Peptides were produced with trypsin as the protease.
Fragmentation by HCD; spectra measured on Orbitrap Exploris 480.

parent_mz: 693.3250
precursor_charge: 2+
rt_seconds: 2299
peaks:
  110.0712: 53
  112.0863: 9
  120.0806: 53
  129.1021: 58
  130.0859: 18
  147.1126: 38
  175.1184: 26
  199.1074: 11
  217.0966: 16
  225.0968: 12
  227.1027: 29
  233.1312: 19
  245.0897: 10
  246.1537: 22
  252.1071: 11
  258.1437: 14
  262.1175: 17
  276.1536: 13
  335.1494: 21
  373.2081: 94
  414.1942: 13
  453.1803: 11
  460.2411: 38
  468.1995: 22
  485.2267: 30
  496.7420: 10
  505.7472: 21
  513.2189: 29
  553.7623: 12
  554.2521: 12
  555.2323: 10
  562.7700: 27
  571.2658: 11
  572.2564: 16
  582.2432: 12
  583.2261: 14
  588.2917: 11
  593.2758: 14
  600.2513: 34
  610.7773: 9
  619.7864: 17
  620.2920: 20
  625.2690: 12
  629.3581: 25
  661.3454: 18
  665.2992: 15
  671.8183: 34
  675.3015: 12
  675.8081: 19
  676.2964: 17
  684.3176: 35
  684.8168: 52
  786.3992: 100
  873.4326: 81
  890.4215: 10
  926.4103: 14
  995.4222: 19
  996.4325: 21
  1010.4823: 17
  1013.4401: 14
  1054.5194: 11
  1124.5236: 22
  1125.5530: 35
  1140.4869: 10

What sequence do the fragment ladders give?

Charge 2+ and m/z 693.3250 put the neutral mass of the precursor at 1384.635 Da.

The y series is read from the C-terminus and starts from water plus a proton (19.018):
y1 147.1126: +128.0948 = K
y2 276.1536: +129.0410 = E
y3 373.2081: +97.0545 = P
y4 460.2411: +87.0330 = S
y5 588.2917: +128.0506 = Q
y7 786.3992: +198.1075 = tentatively P + T, order unknown
y8 873.4326: +87.0334 = S
y9 1010.4823: +137.0497 = H
y(n) 1124.5236: +114.0413 = perhaps N, or G + G
MH+ exceeds the last y ion by 261.12, corresponding to tentatively F + N, order unknown

b ladder, read from the N-terminal end, beginning with a proton (1.007):
b2 262.1175: +261.1102 = tentatively F + N, order unknown
b(n) 513.2189: +251.1014 = tentatively H + N, order unknown
b(n) 600.2513: +87.0324 = S
b(n) 926.4103: +326.1590 = an open gap
b(n) 1013.4401: +87.0298 = S
Delta (MH+ - H2O - last b): 354.19 = an open gap

That gives {261.1102}{114.0413}HS{198.1075}QSPEK; these steps do not settle the rest.

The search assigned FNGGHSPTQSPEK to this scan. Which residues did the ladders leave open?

Gap 261.1102 -> FN (261.111)
Gap 114.0413 -> GG (114.043)
Gap 198.1075 -> PT (198.100)
The whole peptide comes to 1384.637 Da, against 1384.635 measured.

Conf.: 99%
Identified fragments: y1 +K 147.1126; y2 +E 276.1536; y3 +P 373.2081; y4 +S 460.2411; y5 +Q 588.2917; y7 +PT 786.3992; y8 +S 873.4326; y9 +H 1010.4823; y9(2+) 505.7472; y11 +GG 1124.5236; y11(2+) 562.7700; y12(2+) +N 619.7864; b2 +FN 262.1175; b5 +GGH 513.2189; b6 +S 600.2513; b9 +PTQ 926.4103; b10 +S 1013.4401; y1-18 129.1021; y1-17 130.0859; y2-18 258.1437; y5-17 571.2658; y9-18(2+) 496.7420; y11-18(2+) 553.7623; y11-17(2+) 554.2521; y12-18(2+) 610.7773; b2-17 245.0897; b6-18 582.2432; b6-17 583.2261; b10-18 995.4222; a5 485.2267; a6 572.2564; precursor-18(2+) 684.3176; precursor-17(2+) 684.8168; internal-PT 199.1074; internal-HS 225.0968; internal-PE 227.1027; internal-GGH 252.1071; internal-SPTQ 414.1942; imm. H 110.0712; imm. F 120.0806; y12(2+) M+1 620.2920; b10-18 M+1 996.4325